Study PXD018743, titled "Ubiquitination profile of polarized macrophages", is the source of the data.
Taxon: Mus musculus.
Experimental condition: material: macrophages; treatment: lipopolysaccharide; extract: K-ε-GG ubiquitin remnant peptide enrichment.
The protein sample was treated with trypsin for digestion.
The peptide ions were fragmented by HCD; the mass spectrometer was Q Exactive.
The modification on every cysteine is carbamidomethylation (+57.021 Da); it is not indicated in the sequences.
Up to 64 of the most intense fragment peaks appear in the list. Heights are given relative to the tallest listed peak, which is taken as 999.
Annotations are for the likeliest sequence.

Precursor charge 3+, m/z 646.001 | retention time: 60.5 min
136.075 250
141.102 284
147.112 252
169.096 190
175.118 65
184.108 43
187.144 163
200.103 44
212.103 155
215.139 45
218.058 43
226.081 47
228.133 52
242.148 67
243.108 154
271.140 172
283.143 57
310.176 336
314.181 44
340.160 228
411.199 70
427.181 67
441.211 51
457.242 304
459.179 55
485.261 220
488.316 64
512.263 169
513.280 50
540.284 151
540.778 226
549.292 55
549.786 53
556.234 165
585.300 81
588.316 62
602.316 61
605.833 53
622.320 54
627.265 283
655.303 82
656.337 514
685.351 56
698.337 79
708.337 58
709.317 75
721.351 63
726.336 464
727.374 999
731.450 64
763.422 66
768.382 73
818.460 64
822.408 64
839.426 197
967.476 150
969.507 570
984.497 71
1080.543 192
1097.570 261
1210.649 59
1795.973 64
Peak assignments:
| m/z | ion |
|---|---|
| 727.374 | y6+ |
| 969.507 | y7+ |
| 656.337 | y5+ |
| 726.336 | b7+ |
| 310.176 | y2+ |
| 457.242 | y3+ |
| 141.102 | a2+ |
| 627.265 | b6+ |
| 1097.570 | y8+ |
| 147.112 | y1+ |
| 136.075 | Y immonium |
| 340.160 | int. PNQ |
| 540.778 | y8-NH3++ |
| 485.261 | y7++ |
| 839.426 | b8+ |
| 1080.543 | y8-NH3+ |
| 169.096 | b2+ |
| 271.140 | int. AAQ |
| 556.234 | int. PNQTD |
| 212.103 | int. PN |
| 243.108 | int. NQ |
| 967.476 | b9+ |
| 655.303 | int. PNQTDV |
| 585.300 | y4+ |
| 709.317 | b7-NH3+ |
| 411.199 | b4+ |
| 242.148 | int. LQ |
| 822.408 | b8-NH3+ |
| 1210.649 | y9+ |
| 708.337 | b7-H2O+ |
| 283.143 | b3+ |
| 549.292 | y8++ |
| 459.179 | int. NQTD |
| 622.320 | y15+++ |
| 605.833 | y9++ |
| 513.280 | int. QK[GG]AA |
| 200.103 | int. AQ |
| 314.181 | int. K[GG]A |
| 184.108 | int. PN-CO |
Interpretation: APNQTDVLQK[GG]AAQFYK - 0.99
Elemental formula: C86H134N24O27; Calculated monoisotopic mass: 1934.9850 Da; Matched intensity: 82%; Backbone bonds with an ion: 14 of 15; Neutral mass: 1934.981 Da; Residues the ladder does not order: T5-D6